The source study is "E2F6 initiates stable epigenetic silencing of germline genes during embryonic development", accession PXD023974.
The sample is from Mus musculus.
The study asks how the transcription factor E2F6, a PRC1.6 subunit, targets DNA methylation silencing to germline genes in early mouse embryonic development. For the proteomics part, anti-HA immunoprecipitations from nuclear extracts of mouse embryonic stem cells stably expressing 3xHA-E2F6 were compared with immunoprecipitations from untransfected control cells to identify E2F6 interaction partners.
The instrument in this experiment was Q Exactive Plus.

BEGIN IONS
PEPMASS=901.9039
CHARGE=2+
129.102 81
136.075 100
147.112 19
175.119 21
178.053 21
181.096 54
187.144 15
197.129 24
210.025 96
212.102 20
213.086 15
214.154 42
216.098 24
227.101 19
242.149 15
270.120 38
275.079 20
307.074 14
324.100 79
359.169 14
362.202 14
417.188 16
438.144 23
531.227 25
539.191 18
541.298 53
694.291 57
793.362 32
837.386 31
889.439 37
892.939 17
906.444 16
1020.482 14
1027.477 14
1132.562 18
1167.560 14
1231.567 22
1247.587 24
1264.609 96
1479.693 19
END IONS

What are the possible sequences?
YC(+57.02)NTPNFLVYNFHN
Match probability: 0.99

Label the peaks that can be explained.
- y2, 270.120
- y3, 417.188
- y4, 531.227
- y5, 694.291
- y6, 793.362
- y7, 906.444
- y9, 1167.560
- y10, 1264.609
- y12, 1479.693
- b2, 324.100
- b3, 438.144
- b4, 539.191
- y10-NH3, 1247.587
- internal-PN, 212.102
- internal-NT, 216.098
- internal-C(+57.02)N, 275.079
- internal-PNF, 359.169
- immonium Y, 136.075

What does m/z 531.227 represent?
The identity of the m/z 531.227 peak is y4: the last 4 residues (NFHN), charge 1+.

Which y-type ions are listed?
y2, y3, y4, y5, y6, y7, y9, y10 and y12.

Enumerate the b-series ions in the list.
b2, b3 and b4.

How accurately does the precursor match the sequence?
+2.8 ppm, based on a calculated m/z of 901.9014.